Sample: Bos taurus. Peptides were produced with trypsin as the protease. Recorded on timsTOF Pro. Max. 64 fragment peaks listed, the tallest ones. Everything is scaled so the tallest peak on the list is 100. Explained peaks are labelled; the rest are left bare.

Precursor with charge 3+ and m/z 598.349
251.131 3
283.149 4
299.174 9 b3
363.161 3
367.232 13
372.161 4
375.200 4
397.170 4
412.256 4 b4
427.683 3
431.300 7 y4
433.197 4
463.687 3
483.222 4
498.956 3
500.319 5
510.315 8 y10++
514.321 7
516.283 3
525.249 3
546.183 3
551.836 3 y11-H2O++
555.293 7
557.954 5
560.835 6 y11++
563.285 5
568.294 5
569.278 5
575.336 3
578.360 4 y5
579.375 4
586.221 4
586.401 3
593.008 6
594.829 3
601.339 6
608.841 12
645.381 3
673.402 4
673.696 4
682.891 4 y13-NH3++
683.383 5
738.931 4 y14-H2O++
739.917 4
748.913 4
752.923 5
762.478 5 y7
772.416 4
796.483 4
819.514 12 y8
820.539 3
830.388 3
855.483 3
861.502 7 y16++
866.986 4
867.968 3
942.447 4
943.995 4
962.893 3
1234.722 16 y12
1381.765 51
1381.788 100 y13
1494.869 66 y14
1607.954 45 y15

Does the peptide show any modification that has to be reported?
No, there is none to report.

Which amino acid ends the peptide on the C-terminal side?
Lysine, written K.

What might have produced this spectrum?
1. ANIIFNTSLGAIFGVKK - 99%

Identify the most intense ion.
That's y13 at m/z 1381.788, in other words the last 13 residues (FNTSLGAIFGVKK), charge 1+.

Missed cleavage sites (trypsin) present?
Yes: after K16 (1 in all).

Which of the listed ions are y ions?
y4, y5, y7, y8, y10, y11, y12, y13, y14, y15 and y16.